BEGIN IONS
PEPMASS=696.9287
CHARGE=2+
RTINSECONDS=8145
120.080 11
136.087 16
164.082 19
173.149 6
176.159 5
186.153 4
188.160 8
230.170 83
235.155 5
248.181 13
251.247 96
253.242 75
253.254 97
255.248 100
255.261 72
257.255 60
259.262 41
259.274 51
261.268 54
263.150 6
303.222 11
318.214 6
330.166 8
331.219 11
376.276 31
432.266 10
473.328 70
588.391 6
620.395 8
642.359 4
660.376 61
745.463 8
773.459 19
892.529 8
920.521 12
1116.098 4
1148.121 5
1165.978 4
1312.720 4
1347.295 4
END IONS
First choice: (+229.16)-TTLDLFPK(+229.16)
Match probability: 99%
Runners-up: n/a
Modified residues: a TMT 6/10/11-plex tag on the N-terminus and a TMT 6/10/11-plex tag on K8
Molecular formula: C60[13C]8H111N11[15N]2O17
Matched intensity: 32%
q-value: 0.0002
From protein: Uncharacterized protein (MGAL_10B041942, A0A8B6ED70)
Stretches of unproven order: L3-D4
Labelled peaks: immonium F = 120.080; intact tag = 230.170; a1 = 303.222; internal-TLD = 330.166; b1 = 331.219; y1 = 376.276; b2 = 432.266; y2 = 473.328; y3 = 620.395; b4-H2O = 642.359; b4 = 660.376; a5 = 745.463; b5 = 773.459; a6 = 892.529; b6 = 920.521

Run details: The sample was obtained from Mytilus galloprovincialis. Experimental condition: material: oocytes; multiplexed conditions: seawater control, DMSO 1.5 M, ethylene glycol 1.5 M, each cryoprotectant with flash freezing or monitored slow freezing; fraction: 6. The protease used was trypsin. Note that the instrument was LTQ Orbitrap Elite.